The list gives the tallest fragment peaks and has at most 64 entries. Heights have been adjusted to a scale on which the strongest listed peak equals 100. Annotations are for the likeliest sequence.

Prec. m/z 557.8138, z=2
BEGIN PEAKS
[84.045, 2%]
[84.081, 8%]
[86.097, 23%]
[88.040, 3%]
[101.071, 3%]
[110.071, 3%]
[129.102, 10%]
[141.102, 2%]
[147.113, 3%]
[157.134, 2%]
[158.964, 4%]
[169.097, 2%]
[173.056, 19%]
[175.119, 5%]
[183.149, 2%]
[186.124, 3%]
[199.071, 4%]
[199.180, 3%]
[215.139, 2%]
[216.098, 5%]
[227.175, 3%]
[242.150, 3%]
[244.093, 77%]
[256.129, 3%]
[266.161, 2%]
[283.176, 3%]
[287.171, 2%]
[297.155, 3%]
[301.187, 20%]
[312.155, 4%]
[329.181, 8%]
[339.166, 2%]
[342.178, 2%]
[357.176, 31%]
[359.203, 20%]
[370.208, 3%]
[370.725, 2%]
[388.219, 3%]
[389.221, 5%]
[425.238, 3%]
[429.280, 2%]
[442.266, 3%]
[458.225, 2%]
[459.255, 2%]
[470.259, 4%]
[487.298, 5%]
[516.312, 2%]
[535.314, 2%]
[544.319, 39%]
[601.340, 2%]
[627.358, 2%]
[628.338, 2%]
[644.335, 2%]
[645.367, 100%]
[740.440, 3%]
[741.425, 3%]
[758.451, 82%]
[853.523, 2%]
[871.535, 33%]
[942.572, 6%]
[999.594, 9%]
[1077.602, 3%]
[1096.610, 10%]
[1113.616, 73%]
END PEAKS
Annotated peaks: y1 at 175.119, y3 at 359.203, y4 at 487.298, y5 at 544.319, y6 at 645.367, y7 at 758.451, y8 at 871.535, y9 at 942.572, y10 at 999.594, b2 at 173.056, b3 at 244.093, b4 at 357.176, b5 at 470.259, y3-NH3 at 342.178, y6-H2O at 627.358, y7-H2O at 740.440, y7-NH3 at 741.425, y7-H2O++ at 370.725, y8-H2O at 853.523, b4-H2O at 339.166, a1 at 88.040, a3 at 216.098, a4 at 329.181, a5 at 442.266, internal-GK at 186.124, internal-LL-CO at 199.180, internal-LT at 215.139, internal-LL at 227.175, internal-GAL at 242.150, internal-GKP at 283.176, internal-TGK at 287.171, internal-GKPS at 370.208, immonium K-NH3 at 84.081, immonium L/I at 86.097
Sequence: DGALLTGKPSR (prob. 99%)
Theoretical neutral mass: 1113.6142 Da | Explained intensity: 74% | Bond coverage: 9 of 10 | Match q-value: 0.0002 | From protein: Protease HtpX homolog (htpX, A0A2K5AS29) | Species: Candidatus Nitrosocaldus | Observed mass: 1113.613 Da | Residues whose order the peaks leave open: P9-S10

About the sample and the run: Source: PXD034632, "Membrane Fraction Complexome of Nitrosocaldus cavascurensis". This one is from Candidatus Nitrosocaldus cavascurensis. The sample: material: cell membrane fraction; medium: freshwater medium with 1 mM ammonium chloride and 1 mM pyruvate; setting: bioreactor batch culture at 68 °C, pH 7.0; extract: n-dodecyl-beta-D-maltoside solubilized membrane proteins, blue-native PAGE gel bands. Protein digestion was performed with trypsin. Instrument: Q Exactive HF. Charge deconvolution was applied to those fragments whose charge was readable.